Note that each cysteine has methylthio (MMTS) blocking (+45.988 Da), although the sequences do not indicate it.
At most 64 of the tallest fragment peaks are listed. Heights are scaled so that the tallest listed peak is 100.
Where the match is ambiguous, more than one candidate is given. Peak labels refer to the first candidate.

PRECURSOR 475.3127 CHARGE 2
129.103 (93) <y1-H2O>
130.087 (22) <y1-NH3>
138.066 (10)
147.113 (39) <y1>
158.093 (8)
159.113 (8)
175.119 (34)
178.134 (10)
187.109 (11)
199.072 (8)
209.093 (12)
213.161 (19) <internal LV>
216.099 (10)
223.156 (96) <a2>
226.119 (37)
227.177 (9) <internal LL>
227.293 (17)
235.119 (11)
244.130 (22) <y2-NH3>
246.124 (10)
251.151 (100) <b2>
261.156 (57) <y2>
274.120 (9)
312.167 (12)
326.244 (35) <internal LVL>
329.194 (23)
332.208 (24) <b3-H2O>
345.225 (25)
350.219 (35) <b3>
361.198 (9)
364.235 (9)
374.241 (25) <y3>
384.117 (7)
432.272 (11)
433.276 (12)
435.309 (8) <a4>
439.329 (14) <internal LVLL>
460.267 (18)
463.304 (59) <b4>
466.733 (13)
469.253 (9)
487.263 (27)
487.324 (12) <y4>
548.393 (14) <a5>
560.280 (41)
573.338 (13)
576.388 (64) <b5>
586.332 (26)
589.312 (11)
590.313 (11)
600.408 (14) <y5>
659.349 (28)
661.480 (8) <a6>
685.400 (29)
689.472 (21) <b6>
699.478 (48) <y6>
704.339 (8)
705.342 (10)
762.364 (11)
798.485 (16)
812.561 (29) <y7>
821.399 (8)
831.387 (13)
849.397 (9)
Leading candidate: HLVLLLNK, 99%
Chemical formula: C45H80N12O10
Theoretical neutral mass: 948.6120 Da
Error: -1.3 ppm
Backbone bonds with an ion: 7 of 7
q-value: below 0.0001
Measured neutral mass: 948.611 Da

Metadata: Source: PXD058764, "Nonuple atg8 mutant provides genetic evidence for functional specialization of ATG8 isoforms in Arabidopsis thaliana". The sample was taken from Arabidopsis thaliana. Conditions of this sample: strain: Col-0; material: seedlings, 7-day-old; extract: streptavidin pull-down of biotinylated proteins, on-bead trypsin digest. Digestion of the proteins employed trypsin. Tandem mass spectra were obtained on Orbitrap Exploris 480 by means of HCD fragmentation.